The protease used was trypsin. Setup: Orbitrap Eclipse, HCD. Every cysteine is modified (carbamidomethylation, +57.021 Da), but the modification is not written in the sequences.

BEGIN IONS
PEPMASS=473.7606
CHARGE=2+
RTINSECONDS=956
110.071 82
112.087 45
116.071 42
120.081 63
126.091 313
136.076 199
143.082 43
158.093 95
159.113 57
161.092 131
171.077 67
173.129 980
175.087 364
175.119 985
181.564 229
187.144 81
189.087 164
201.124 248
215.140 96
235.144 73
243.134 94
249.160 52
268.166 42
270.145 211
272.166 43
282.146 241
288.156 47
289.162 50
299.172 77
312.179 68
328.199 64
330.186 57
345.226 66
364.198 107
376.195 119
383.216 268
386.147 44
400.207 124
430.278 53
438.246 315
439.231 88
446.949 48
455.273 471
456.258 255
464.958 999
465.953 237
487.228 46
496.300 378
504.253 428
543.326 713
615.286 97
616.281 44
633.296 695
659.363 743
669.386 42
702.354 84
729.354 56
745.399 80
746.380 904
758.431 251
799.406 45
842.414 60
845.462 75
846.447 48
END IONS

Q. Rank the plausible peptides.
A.
1) TSVYIAHR - 0.99

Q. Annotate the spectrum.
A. y1 (175.12), y5 (659.36), y4 (496.30), y3 (383.22), y6 (758.43), b3-H2O (270.15), Imm-Y (136.08), b2 (189.09), a2 (161.09), y1-NH3 (158.09), Imm-H (110.07), y7 (845.46), y2 (312.18), b2-H2O (171.08), y5(2+) (330.19), b3 (288.16), Imm-R-NH3 (112.09)

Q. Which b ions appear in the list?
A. b2 and b3.

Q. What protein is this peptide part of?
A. Iron-sulfur clusters transporter ATM1, mitochondrial (ATM1, P40416), residues 625 to 632.